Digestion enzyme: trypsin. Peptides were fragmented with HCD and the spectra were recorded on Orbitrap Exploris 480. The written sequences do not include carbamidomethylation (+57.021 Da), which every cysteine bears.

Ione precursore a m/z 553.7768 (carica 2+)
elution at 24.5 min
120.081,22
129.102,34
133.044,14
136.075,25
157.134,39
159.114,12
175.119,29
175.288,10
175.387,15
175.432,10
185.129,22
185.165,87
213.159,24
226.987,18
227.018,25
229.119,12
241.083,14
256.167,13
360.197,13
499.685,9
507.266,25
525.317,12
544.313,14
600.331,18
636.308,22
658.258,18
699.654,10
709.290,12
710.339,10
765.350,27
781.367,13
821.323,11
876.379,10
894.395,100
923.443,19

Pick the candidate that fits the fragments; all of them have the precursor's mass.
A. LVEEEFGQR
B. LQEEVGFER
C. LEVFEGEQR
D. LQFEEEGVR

The answer is A.

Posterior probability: 99%
What each peak is: immonium F (120.081); y1+ (175.119); a2+ (185.165); b2+ (213.159); int(VE) (229.119); y3+ (360.197); y4+ (507.266); y5+ (636.308); y6+ (765.350); y7-H2O+ (876.379); y7+ (894.395)